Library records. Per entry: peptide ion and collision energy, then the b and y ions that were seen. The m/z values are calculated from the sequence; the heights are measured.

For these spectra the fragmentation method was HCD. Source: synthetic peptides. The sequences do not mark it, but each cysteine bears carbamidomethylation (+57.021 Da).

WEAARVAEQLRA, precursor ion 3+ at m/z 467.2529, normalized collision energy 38
246.1561   4 = y2, 316.1292   3 = b2, 359.2401   6 = y3, 471.7776   8 = y8(2+), 487.2987   14 = y4, 507.2962   43 = y9(2+), 542.8147   72 = y10(2+), 607.3360   100 = y11(2+)
616.3413   15 = y5, 687.3784   20 = y6, 786.4468   15 = y7

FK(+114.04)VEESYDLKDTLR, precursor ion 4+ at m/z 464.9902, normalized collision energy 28
175.1190   11 = y1, 316.6899   9 = y5(2+), 373.2320   60 = y6(2+), 389.2507   16 = y3, 390.2136   25 = b2, 430.7455   36 = y7(2+), 489.2820   20 = b3, 504.2776   67 = y4
512.2771   40 = y8(2+), 555.7931   100 = y9(2+), 618.3246   15 = b4, 620.3144   69 = y10(2+), 632.3726   28 = y5, 684.8357   49 = y11(2+), 734.3699   49 = y12(2+), 745.4567   17 = y6
860.4836   25 = y7

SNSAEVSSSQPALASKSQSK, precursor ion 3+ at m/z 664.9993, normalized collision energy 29
147.1128   8 = y1, 202.0822   45 = b2, 234.1448   4 = y2, 289.1143   19 = b3, 360.1514   6 = b4, 362.2034   4 = y3, 449.2354   5 = y4, 489.1940   8 = b5
508.7904   21 = y10(2+), 577.3304   3 = y5, 588.2624   6 = b6, 616.3357   12 = y12(2+), 659.8517   30 = y13(2+), 703.3677   100 = y14(2+), 735.3995   19 = y7, 752.9019   62 = y15(2+)
817.4232   54 = y16(2+), 848.4836   9 = y8, 852.9418   31 = y17(2+), 896.4578   50 = y18(2+), 1016.5735   69 = y10

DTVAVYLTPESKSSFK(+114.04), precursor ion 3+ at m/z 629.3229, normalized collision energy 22
217.0819   28 = b2, 261.1557   2 = y1, 316.1503   16 = b3, 387.1874   21 = b4, 399.2112   1 = y6(2+), 486.2558   9 = b5, 512.2589   44 = y8(2+), 562.7828   22 = y9(2+)
619.3248   10 = y10(2+), 649.3192   3 = b6, 700.8564   55 = y11(2+), 710.3832   1 = y5, 750.3907   46 = y12(2+), 762.4033   6 = b7, 785.9092   100 = y13(2+), 797.4152   4 = y6
813.4065   1 = b15(2+), 835.4434   64 = y14(2+), 863.4509   2 = b8, 926.4578   3 = y7, 1023.5106   64 = y8, 1124.5582   22 = y9, 1237.6423   7 = y10, 1400.7056   2 = y11

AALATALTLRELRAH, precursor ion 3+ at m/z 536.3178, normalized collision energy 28
143.0815   17 = b2, 156.0768   2 = y1, 256.1656   22 = b3, 327.2027   5 = b4, 428.2504   1 = b5, 496.2990   2 = y4, 498.2909   4 = y8(2+), 554.8329   10 = y9(2+)
590.3515   20 = y10(2+), 640.8753   84 = y11(2+), 676.3939   100 = y12(2+), 732.9359   51 = y13(2+), 768.4545   5 = y14(2+)

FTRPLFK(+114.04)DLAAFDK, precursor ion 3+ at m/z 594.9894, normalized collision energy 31
147.1128   30 = y1, 249.1234   11 = b2, 262.1397   42 = y2, 308.1843   3 = b5(2+), 381.7185   6 = b6(2+), 390.2003   6 = y7(2+), 405.2245   39 = b3, 409.2082   36 = y3
480.2453   55 = y4, 502.7874   33 = b7(2+), 511.2693   23 = y8(2+), 551.2824   100 = y5, 560.3009   19 = b8(2+), 584.8035   19 = y9(2+), 615.3613   61 = b5, 616.8430   12 = b9(2+)
652.3615   7 = b10(2+), 664.3665   66 = y6, 687.8801   5 = b11(2+), 689.8719   10 = y11(2+), 762.4297   84 = b6, 767.9225   40 = y12(2+), 818.4463   57 = y13(2+), 1004.5676   13 = b7
1021.5313   18 = y8, 1119.5946   9 = b8, 1168.5997   3 = y9

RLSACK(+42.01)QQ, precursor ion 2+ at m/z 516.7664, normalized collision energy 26
147.0764   67 = y1, 270.1924   12 = b2, 275.1350   19 = y2, 357.2245   15 = b3, 379.7025   34 = b6(2+), 428.2616   28 = b4, 443.7318   32 = b7(2+), 445.2405   11 = y3
588.2922   54 = b5, 676.3083   2 = y5, 758.3978   100 = b6, 763.3403   2 = y6, 886.4564   98 = b7

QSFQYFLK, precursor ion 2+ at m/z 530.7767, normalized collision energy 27
147.1128   72 = y1, 216.0979   16 = b2, 260.1969   51 = y2, 349.6972   4 = y5(2+), 363.1663   29 = b3, 407.2653   52 = y3, 423.2314   21 = y6(2+), 466.7475   2 = y7(2+)
491.2249   2 = b4, 570.3286   100 = y4, 654.2882   1 = b5, 698.3872   38 = y5, 845.4556   37 = y6, 932.4876   19 = y7

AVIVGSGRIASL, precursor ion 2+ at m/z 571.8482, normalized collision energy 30
132.1019   2 = y1, 171.1128   28 = b2, 219.1339   7 = y2, 284.1969   40 = b3, 383.2653   5 = b4, 430.2534   2 = y9(2+), 486.7955   3 = y10(2+), 616.3777   8 = y6
703.4097   14 = y7, 740.4413   3 = b8, 760.4312   100 = y8, 859.4996   59 = y9, 924.5625   6 = b10, 972.5837   17 = y10, 1011.5945   2 = b11

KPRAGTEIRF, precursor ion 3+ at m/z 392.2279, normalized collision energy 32
166.0863   1 = y1, 435.2714   10 = y3, 475.2643   2 = y8(2+), 523.7907   100 = y9(2+), 564.3140   2 = y4, 722.3832   2 = y6, 793.4203   5 = y7

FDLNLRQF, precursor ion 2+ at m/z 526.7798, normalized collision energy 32
166.0863   45 = y1, 263.1026   49 = b2, 450.2459   27 = y3, 563.3300   34 = y4, 677.3729   92 = y5, 759.4148   10 = b6, 790.4570   100 = y6, 887.4734   12 = b7
905.4839   68 = y7

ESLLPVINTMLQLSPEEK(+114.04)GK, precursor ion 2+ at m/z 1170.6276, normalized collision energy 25
330.1660   21 = b3, 443.2500   11 = b4, 446.2722   5 = y3, 540.3028   4 = b5, 639.3712   8 = b6, 752.4553   12 = b7, 801.4101   32 = y6, 888.4421   33 = y7
949.5062   100 = y16(2+), 1001.5262   5 = y8, 1006.0483   18 = y17(2+), 1129.5847   10 = y9, 1242.6688   10 = y10, 1339.7290   7 = b12, 1373.7094   6 = y11, 1452.8131   9 = b13
1474.7570   11 = y12, 1539.8451   5 = b14, 1588.7999   22 = y13, 1701.8840   8 = y14, 1898.0051   18 = y16